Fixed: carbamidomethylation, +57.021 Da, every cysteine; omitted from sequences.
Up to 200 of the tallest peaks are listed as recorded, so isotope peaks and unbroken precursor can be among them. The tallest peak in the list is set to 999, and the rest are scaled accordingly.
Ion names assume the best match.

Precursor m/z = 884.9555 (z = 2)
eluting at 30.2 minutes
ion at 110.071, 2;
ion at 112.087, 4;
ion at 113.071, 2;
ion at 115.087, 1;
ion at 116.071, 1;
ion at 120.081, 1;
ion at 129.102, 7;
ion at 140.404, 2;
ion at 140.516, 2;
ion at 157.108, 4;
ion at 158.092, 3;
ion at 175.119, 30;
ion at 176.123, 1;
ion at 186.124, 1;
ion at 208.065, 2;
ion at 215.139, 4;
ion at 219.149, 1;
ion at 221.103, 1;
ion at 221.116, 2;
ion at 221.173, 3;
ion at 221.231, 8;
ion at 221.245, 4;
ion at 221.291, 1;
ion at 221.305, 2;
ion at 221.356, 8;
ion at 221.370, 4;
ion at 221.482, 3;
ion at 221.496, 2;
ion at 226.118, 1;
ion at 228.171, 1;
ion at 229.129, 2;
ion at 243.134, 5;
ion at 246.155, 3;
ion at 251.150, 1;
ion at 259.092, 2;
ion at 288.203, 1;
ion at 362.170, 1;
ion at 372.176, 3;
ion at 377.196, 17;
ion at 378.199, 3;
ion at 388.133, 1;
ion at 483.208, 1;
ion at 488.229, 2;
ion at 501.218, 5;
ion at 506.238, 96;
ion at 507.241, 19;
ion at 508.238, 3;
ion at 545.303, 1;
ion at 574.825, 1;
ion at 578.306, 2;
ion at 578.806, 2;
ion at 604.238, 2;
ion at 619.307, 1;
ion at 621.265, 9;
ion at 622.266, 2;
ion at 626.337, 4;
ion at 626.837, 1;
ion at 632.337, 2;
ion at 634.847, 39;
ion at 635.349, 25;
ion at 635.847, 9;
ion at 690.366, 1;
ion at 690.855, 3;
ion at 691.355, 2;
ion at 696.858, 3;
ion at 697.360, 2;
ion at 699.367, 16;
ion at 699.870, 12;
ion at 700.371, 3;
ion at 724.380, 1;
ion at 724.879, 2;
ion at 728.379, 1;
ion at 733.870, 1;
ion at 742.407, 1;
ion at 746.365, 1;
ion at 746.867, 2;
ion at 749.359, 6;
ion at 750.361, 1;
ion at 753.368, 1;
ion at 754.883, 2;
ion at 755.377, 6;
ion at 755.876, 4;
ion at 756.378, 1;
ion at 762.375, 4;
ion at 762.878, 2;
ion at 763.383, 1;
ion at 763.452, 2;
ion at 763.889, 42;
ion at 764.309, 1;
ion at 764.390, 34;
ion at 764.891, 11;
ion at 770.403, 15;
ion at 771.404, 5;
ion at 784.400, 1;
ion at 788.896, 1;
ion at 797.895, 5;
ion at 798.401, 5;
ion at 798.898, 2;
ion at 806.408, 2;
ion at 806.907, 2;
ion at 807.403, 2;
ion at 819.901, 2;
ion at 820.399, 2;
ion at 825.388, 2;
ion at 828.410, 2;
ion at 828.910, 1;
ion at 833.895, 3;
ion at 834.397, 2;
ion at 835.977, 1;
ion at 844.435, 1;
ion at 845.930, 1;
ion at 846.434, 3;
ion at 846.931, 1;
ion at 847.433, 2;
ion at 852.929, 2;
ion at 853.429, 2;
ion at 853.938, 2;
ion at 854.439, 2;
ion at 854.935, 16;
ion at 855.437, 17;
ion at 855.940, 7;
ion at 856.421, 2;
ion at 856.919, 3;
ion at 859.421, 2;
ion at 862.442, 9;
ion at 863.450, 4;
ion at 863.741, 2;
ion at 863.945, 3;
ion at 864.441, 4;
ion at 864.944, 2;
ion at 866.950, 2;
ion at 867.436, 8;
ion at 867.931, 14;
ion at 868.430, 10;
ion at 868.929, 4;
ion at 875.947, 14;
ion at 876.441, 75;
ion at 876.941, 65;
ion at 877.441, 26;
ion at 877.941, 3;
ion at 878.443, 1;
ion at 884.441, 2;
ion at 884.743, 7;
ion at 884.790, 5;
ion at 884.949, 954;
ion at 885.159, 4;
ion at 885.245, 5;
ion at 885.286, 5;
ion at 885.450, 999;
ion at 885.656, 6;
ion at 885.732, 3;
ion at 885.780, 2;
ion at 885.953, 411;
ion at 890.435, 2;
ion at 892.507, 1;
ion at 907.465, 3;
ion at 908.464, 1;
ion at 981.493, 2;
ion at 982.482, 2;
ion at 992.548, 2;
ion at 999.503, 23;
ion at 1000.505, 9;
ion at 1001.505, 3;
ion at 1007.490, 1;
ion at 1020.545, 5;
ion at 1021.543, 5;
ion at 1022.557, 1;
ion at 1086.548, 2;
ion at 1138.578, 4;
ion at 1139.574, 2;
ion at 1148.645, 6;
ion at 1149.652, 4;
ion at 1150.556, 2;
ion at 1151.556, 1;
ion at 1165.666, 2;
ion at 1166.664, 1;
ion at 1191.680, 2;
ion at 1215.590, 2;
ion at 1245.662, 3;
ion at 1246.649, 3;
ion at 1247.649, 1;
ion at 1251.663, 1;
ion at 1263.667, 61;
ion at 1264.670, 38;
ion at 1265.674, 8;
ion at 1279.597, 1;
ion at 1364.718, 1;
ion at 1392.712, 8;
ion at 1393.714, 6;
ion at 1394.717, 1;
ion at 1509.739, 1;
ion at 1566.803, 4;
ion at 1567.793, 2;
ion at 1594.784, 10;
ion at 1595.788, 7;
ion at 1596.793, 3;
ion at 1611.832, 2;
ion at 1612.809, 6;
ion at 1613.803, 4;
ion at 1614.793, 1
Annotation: y1 +R (175.119); y2 +A (246.155); y3 +M (377.196); y4 +E (506.238); y5 +D (621.265); y6 +K (749.359); y7 +L (862.442); y8 +H (999.503); y9 2+ +R (578.306); y10 2+ +I (634.847); y11 2+ +E (699.367); y12 2+ +E (763.889); y13 2+ +E (828.410); b2 +LE (243.134); b3 +E (372.176); b4 +E (501.218); b6 +IR (770.403); b7 +H (907.465); b8 +L (1020.545); b9 +K (1148.645); b9 2+ (574.825); b10 +D (1263.667); b10 2+ (632.337); b11 +E (1392.712); b11 2+ (696.858); b12 2+ +M (762.375); b13 +A (1594.784); b13 2+ (797.895); y1-H2O (157.108); y1-NH3 (158.092); y2-NH3 (229.129); y4-H2O (488.229); y5-NH3 (604.238); y7-H2O (844.435); y8-H2O (981.493); y8-NH3 (982.482); y9-NH3 (1138.578); y10-NH3 (1251.663); y10-NH3 2+ (626.337); y11-H2O 2+ (690.366); y11-NH3 2+ (690.855); y12-NH3 (1509.739); y12-H2O 2+ (754.883); y12-NH3 2+ (755.377); y13-NH3 2+ (819.901); b4-H2O (483.208); b7-NH3 (890.435); b10-H2O (1245.662); b10-NH3 (1246.649); b13-H2O 2+ (788.896); a2 (215.139); a6 (742.407); a8 (992.548); a11 (1364.718); parent-H2O 2+ (875.947); parent-NH3 2+ (876.441); parent 2+ (884.949); int HL (251.150); int EE (259.092); int EEE (388.133); imm(H) (110.071); imm(R-NH3) (112.087); y1 M+1 (176.123); y3 M+1 (378.199); y4 M+1 (507.241); y9 2+ M+1 (578.806); y5 M+1 (622.266); y10-NH3 2+ M+1 (626.837); y10 2+ M+1 (635.349); y10 2+ M+2 (635.847); y11-NH3 2+ M+1 (691.355); b11 2+ M+1 (697.360); y11 2+ M+1 (699.870); y11 2+ M+2 (700.371); y6 M+1 (750.361); y12-NH3 2+ M+1 (755.876); y12-NH3 2+ M+2 (756.378); b12 2+ M+1 (762.878); b12 2+ M+2 (763.383); y12 2+ M+1 (764.390); y12 2+ M+2 (764.891); b6 M+1 (771.404); b13 2+ M+1 (798.401); b13 2+ M+2 (798.898); y13-NH3 2+ M+1 (820.399); y13 2+ M+1 (828.910); y7 M+1 (863.450); parent-NH3 2+ M+1 (876.941); parent-NH3 2+ M+2 (877.441); parent-NH3 2+ M+3 (877.941); b7 M+1 (908.464); y8 M+1 (1000.505); y8 M+2 (1001.505); b8 M+1 (1021.543); y9-NH3 M+1 (1139.574); b9 M+1 (1149.652); b10-NH3 M+1 (1247.649); b10 M+1 (1264.670); b10 M+2 (1265.674); b11 M+1 (1393.714); b11 M+2 (1394.717); b13 M+1 (1595.788); b13 M+2 (1596.793)
Suggested sequence: LEEEIRHLKDEMAR
Estimated confidence: firm
Modifications: none
Molecular formula: C74H125N23O25S
Calculated mass: 1767.8938 Da
Error: +1.5 ppm
Intensity explained: 53%
Cleavages seen: 13 of 13
Protein: Desmin (DES, P17661)
Organism: Homo sapiens
Neutral mass: 1767.896 Da

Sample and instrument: The sample originates from Homo sapiens. Experimental condition: material: right atrium biopsy; clinical group: mitral valve regurgitation; fraction: 9. Digestion was done with trypsin. Instrument used: Q Exactive. Fragmentation used: HCD.